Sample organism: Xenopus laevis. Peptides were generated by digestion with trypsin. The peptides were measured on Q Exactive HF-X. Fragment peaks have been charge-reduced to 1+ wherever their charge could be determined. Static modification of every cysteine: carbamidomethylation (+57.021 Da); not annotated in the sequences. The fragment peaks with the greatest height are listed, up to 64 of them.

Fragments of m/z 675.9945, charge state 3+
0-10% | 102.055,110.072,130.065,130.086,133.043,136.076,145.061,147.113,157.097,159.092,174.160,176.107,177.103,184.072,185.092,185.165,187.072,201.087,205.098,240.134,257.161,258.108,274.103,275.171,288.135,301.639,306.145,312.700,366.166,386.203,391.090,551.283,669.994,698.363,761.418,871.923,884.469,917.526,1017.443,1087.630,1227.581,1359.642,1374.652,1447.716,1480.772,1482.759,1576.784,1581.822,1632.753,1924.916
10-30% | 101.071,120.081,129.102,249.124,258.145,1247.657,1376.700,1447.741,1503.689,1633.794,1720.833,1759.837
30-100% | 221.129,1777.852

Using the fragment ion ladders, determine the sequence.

With m/z 675.9945 and charge 3+, the precursor has a neutral mass of 2024.962 Da.

y series | from C-terminus | start H2O + H+ (19.018):
y1 147.113: +128.095 = K
y2 275.171: +128.058 = Q
y4 551.283: +276.112 = a mass that would fit E + F
y6 761.418: +210.135 = a mass that would fit L/I + P
y7 917.526: +156.108 = R
y9 1087.630: +170.104 = a mass that would fit A + V, or G + L/I
y10 1247.657: +160.027 = C(+57.02)
y11 1376.700: +129.043 = E
y12 1447.741: +71.041 = A
y13 1576.784: +129.043 = E
y14 1633.794: +57.010 = G
y15 1720.833: +87.039 = S
y16 1777.852: +57.019 = G
y17 1924.916: +147.064 = F
Interval from the last y ion to the full peptide (MH+): 101.05 = T

b series, read from the N-terminus, starting from a proton (1.007):
b2 249.124: +248.117 = a mass that would fit F + T
b3 306.145: +57.021 = G

Sequence with mass gaps: TFGSGEAEC[170.104]R[210.135][276.112]QK.

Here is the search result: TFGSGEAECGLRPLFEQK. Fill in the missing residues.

GL weighs 170.106, for the gap of 170.104.
PL weighs 210.137, for the gap of 210.135.
FE weighs 276.111, for the gap of 276.112.
The peptide's calculated mass is 2024.963 Da.

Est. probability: 0.99
Peak assignments:
imm(Q) 101.071
imm(E) 102.055
imm(F) 120.081
y1-H2O 129.102
y1-NH3 130.086
imm(C(cam)) 133.043
internal GS 145.061
y1 147.113
internal FG-CO 177.103
internal GE 187.072
internal EA 201.087
internal FG 205.098
a2 221.129
b2 249.124
y2-H2O 257.161
internal EQ 258.108
y2-NH3 258.145
internal SGE 274.103
y2 275.171
b3-H2O 288.135
b3 306.145
y3-H2O 386.203
y4 551.283
precursor-H2O+++ 669.994
y6 761.418
y7 917.526
y9 1087.630
y10 1247.657
y11 1376.700
y12 1447.741
y13 1576.784
y14 1633.794
y15 1720.833
y16-H2O 1759.837
y16 1777.852
y17 1924.916